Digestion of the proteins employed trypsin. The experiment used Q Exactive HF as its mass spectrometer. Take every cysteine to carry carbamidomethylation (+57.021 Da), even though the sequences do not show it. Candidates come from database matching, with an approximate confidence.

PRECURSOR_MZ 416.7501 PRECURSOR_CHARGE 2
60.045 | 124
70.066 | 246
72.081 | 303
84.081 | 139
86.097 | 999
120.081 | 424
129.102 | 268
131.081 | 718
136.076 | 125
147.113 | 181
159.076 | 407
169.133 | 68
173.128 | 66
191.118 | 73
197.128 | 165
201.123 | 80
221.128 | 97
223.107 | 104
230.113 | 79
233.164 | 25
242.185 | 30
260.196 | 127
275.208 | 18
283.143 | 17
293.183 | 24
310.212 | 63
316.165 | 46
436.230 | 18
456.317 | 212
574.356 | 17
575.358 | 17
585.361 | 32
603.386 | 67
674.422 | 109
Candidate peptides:
1. SAAFPVIK (confident)
PTMs: none
Molecular formula: C40H65N9O10
Theoretical neutral mass: 831.4854 Da
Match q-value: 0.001
Annotation: immonium L/I = 86.097, a2+ = 131.081, immonium F = 120.081, b2+ = 159.076, immonium V = 72.081, y1-H2O+ = 129.102, immonium P = 70.066, y4+ = 456.317, y1+ = 147.113, internal PV = 197.128, immonium K-NH3 = 84.081, y2+ = 260.196, a1+ = 60.045, y6+ = 674.422, b3+ = 230.113, internal PV-CO = 169.133, y5+ = 603.386, internal PVI = 310.212, internal AFP = 316.165, y2-H2O+ = 242.185